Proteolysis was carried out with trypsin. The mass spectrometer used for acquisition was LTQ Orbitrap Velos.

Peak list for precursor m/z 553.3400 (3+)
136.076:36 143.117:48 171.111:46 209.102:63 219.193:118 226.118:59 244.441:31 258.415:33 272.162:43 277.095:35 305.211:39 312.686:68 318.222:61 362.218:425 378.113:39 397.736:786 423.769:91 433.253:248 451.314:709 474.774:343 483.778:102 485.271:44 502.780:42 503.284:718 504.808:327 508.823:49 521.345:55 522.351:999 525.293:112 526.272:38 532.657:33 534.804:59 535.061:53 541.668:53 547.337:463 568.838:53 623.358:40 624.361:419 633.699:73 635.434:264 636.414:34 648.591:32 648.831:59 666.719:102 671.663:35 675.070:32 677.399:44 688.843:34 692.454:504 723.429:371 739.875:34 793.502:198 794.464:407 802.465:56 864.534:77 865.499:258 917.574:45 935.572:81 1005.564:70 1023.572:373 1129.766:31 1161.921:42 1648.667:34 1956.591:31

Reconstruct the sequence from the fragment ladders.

Precursor m/z = 553.3400, charge = 3+, neutral mass = 1656.998 Da.

Start at 19.018 (water plus a proton) and follow the y series from the C-terminus:
y1 451.314: +432.296 = K(+304.21)
y2 522.351: +71.037 = A
y3 635.434: +113.083 = L/I
y4 692.454: +57.020 = G
y5 793.502: +101.048 = T
y6 864.534: +71.032 = A
y7 935.572: +71.038 = A
What is left from the last y ion to MH+: 722.43 = residues not identified by this step

Take a proton (1.007) as the start and read the b series from the N-terminus:
b2 525.293: +524.286 = maybe G + Y, after taking off the terminal +304.21; order not shown
b3 624.361: +99.068 = V
b4 723.429: +99.068 = V
b5 794.464: +71.035 = A
b6 865.499: +71.035 = A
b8 1023.572: +158.073 = maybe A + S, or G + T; order not shown
MH+ - H2O - last b ion: 616.42 = residues not identified by this step

Sequence with mass gaps: {524.286}VVAATGLAK[iTRAQ8plex]. L = Leu or Ile.

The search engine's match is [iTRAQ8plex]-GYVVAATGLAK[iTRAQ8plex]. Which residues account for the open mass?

- [iTRAQ8plex]-GY: calculated 524.290, observed 524.286
Its calculated mass is 1657.002 Da, and the precursor gives 1656.998.

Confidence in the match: firm, 99%
Marked peaks:
mz,ion
136.076,imm Y
143.117,internal-VA-28
171.111,internal-VA
305.211,tag ion
318.222,y3(2+)
423.769,y6-18(2+)
451.314,y1
508.823,y8-18(2+)
522.351,y2
525.293,b2
547.337,precursor-18(3+)
624.361,b3
635.434,y3
692.454,y4
723.429,b4
793.502,y5
794.464,b5
864.534,y6
865.499,b6
935.572,y7
1005.564,b8-18
1023.572,b8